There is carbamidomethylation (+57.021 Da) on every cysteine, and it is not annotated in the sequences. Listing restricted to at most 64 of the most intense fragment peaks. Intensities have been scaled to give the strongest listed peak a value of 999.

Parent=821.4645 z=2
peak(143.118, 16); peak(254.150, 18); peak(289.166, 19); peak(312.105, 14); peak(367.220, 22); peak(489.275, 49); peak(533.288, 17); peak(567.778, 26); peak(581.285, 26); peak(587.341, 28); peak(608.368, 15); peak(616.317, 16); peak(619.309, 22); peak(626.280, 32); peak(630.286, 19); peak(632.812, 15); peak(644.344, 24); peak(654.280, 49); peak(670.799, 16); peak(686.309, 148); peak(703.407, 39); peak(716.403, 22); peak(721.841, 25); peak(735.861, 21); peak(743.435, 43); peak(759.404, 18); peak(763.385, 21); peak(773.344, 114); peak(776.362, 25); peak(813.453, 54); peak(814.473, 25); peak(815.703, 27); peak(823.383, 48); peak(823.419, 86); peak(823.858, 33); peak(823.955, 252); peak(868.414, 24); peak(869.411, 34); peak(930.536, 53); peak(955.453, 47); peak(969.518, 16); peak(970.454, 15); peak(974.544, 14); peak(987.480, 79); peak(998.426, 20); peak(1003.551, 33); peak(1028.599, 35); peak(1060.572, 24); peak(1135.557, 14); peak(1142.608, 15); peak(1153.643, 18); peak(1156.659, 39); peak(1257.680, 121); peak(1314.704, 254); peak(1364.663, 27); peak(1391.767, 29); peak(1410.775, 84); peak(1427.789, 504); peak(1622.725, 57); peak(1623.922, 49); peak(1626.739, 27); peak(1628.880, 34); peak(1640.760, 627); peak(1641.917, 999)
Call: TILGPTENIK(hib)SINR
Assignment confidence: fairly high
Other contenders: none
Elemental formula: C71H124N20O24
Calculated mass: 1640.9097 Da
Explained intensity: 45%
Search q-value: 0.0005
Source protein: Mitochondrial-processing peptidase subunit beta (Pmpcb, Q9CXT8)
Protein positions: 210-223
Observed mass: 1640.914 Da
Stretches of unproven order: T1-I2, P5-E7, N8-I9, S11-I12, N13-R14
Fragment ions:
peak(143.118, 16) unknown; peak(254.150, 18) unknown; peak(289.166, 19) y2; peak(312.105, 14) unknown; peak(367.220, 22) unknown; peak(489.275, 49) y4; peak(533.288, 17) unknown; peak(567.778, 26) unknown; peak(581.285, 26) unknown; peak(587.341, 28) unknown; peak(608.368, 15) unknown; peak(616.317, 16) unknown; peak(619.309, 22) unknown; peak(626.280, 32) unknown; peak(630.286, 19) unknown; peak(632.812, 15) unknown; peak(644.344, 24) unknown; peak(654.280, 49) unknown; peak(670.799, 16) unknown; peak(686.309, 148) unknown; peak(703.407, 39) y5; peak(716.403, 22) unknown; peak(721.841, 25) unknown; peak(735.861, 21) unknown; peak(743.435, 43) unknown; peak(759.404, 18) unknown; peak(763.385, 21) unknown; peak(773.344, 114) unknown; peak(776.362, 25) unknown; peak(813.453, 54) unknown; peak(814.473, 25) unknown; peak(815.703, 27) unknown; peak(823.383, 48) unknown; peak(823.419, 86) unknown; peak(823.858, 33) unknown; peak(823.955, 252) unknown; peak(868.414, 24) unknown; peak(869.411, 34) unknown; peak(930.536, 53) y7; peak(955.453, 47) unknown; peak(969.518, 16) unknown; peak(970.454, 15) unknown; peak(974.544, 14) unknown; peak(987.480, 79) unknown; peak(998.426, 20) unknown; peak(1003.551, 33) unknown; peak(1028.599, 35) unknown; peak(1060.572, 24) unknown; peak(1135.557, 14) unknown; peak(1142.608, 15) y9-H2O; peak(1153.643, 18) b10; peak(1156.659, 39) unknown; peak(1257.680, 121) y10; peak(1314.704, 254) y11; peak(1364.663, 27) unknown; peak(1391.767, 29) unknown; peak(1410.775, 84) y12-NH3; peak(1427.789, 504) y12; peak(1622.725, 57) unknown; peak(1623.922, 49) unknown; peak(1626.739, 27) unknown; peak(1628.880, 34) unknown; peak(1640.760, 627) unknown; peak(1641.917, 999) parent

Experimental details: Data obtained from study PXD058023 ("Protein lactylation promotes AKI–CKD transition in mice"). Sampled organism(s): Mus musculus. The sample: material: kidney. Proteins were proteolysed with trypsin. Spectra from timsTOF Pro. Multiply charged fragments may be listed at their singly charged m/z, since the data were charge-deconvoluted.